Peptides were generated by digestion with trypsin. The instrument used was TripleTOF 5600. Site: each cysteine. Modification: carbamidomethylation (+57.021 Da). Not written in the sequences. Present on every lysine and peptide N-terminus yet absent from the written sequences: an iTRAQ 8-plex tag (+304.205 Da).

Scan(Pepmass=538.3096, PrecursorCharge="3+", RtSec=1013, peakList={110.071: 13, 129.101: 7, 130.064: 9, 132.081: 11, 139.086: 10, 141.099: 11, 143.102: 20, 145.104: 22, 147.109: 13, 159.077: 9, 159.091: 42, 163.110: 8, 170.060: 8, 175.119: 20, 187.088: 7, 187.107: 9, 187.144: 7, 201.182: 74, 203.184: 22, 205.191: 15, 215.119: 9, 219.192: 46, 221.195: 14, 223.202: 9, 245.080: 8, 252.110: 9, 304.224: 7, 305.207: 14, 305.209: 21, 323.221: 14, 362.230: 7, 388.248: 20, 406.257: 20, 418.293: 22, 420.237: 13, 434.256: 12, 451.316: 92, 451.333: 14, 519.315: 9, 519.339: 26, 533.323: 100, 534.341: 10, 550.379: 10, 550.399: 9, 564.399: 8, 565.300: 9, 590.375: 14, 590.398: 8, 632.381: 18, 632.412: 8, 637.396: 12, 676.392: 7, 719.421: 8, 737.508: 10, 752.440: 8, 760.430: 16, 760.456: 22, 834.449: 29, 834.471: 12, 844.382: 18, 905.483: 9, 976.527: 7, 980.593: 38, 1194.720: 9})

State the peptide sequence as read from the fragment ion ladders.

Precursor m/z 538.3096, charge 3+, neutral mass 1611.907 Da.

From the N-terminus, the b series, with one proton (1.007) as its origin:
b1 406.257: +405.250 = T with the terminal +304.21
b2 519.339: +113.082 = L/I
b3 590.375: +71.036 = A
b4 719.421: +129.046 = E
b5 834.449: +115.028 = D
b6 905.483: +71.034 = A
b7 976.527: +71.044 = A
Last b ion to whole peptide (MH+, less water): 618.38 = a gap consistent with K(+304.21) + W

Together the steps give TLAEDAA(618.38 Da), with each open stretch written as its mass. L stands for leucine or isoleucine, which have the same mass.

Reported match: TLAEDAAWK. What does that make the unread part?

618.38: WK[iTRAQ8plex], 618.380 by calculation
Whole peptide: calculated 1611.908 Da, measured 1611.907.

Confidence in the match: 0.99
Annotated peaks: 451.32 [y1], 637.40 [y2], 406.26 [b1], 519.34 [b2], 590.38 [b3], 719.42 [b4], 834.45 [b5], 905.48 [b6], 976.53 [b7], 159.09 [immonium W], 305.21 [intact tag]